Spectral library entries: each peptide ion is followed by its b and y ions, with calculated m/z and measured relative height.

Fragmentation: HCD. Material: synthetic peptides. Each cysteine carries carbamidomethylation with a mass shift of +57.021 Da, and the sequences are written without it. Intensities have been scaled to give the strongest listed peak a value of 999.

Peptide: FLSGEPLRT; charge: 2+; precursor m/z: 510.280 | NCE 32
120.07   20 <y1> | 261.16   120 <b2> | 276.17   10 <y2> | 486.30   240 <y4>
615.35   40 <y5> | 672.37   130 <y6> | 759.40   999 <y7> | 872.48   90 <y8>

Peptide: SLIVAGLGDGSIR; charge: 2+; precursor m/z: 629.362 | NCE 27
175.12   30 <y1> | 201.12   460 <b2> | 288.20   20 <y2> | 314.21   619 <b3>
413.28   180 <b4> | 423.23   30 <y9²⁺> | 432.26   160 <y4> | 472.76   50 <y10²⁺>
484.31   110 <b5> | 529.30   60 <y11²⁺> | 541.33   80 <b6> | 547.28   90 <y5>
604.30   500 <y6> | 654.42   40 <b7> | 717.39   150 <y7> | 774.41   979 <y8>
845.45   999 <y9> | 944.52   719 <y10> | 1057.60   150 <y11>

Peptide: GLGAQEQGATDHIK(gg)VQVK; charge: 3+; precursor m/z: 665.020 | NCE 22
147.11   10 <y1> | 171.11   140 <b2> | 228.13   130 <b3> | 246.18   10 <y2>
299.17   110 <b4> | 374.24   10 <y3> | 427.23   50 <b5> | 473.31   10 <y4>
483.30   30 <y7²⁺> | 556.27   30 <b6> | 591.34   40 <y9²⁺> | 626.85   40 <y10²⁺>
655.36   290 <y11²⁺> | 684.33   20 <b7> | 715.45   20 <y5> | 719.39   240 <y12²⁺>
783.92   529 <y13²⁺> | 828.53   20 <y6> | 847.94   569 <y14²⁺> | 883.46   130 <y15²⁺>
911.97   999 <y16²⁺> | 923.97   20 <b17²⁺>

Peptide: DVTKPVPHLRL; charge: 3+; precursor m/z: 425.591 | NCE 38
132.10   110 <y1> | 215.10   120 <b2> | 269.68   180 <y4²⁺> | 288.20   170 <y2>
316.15   20 <b3> | 318.20   450 <y5²⁺> | 367.74   20 <y6²⁺> | 401.29   250 <y3>
416.26   30 <y7²⁺> | 480.31   30 <y8²⁺> | 538.35   330 <y4> | 541.30   50 <b5>
635.40   999 <y5> | 640.37   30 <b6> | 734.47   80 <y6> | 831.52   719 <y7>

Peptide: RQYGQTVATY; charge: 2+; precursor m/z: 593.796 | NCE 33
182.08   699 <y1> | 283.13   769 <y2> | 285.17   50 <b2> | 317.16   40 <b5²⁺>
354.17   40 <y3> | 367.68   170 <b6²⁺> | 417.22   30 <b7²⁺> | 448.23   70 <b3>
452.74   20 <b8²⁺> | 503.26   30 <b9²⁺> | 505.25   90 <b4> | 633.31   340 <b5>
734.36   849 <b6> | 833.43   769 <b7> | 904.46   999 <b8> | 1005.51   170 <b9>

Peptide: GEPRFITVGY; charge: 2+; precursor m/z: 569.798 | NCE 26
182.08   500 <y1> | 187.07   120 <b2> | 239.10   999 <y2> | 338.17   140 <y3>
401.22   50 <b7²⁺> | 428.24   20 <y7²⁺> | 439.22   70 <y4> | 440.23   30 <b4>
450.75   50 <b8²⁺> | 476.77   170 <y8²⁺> | 479.26   80 <b9²⁺> | 552.30   10 <y5>
587.29   30 <b5> | 700.38   240 <b6> | 801.43   400 <b7> | 900.49   919 <b8>
952.53   280 <y8> | 957.52   430 <b9>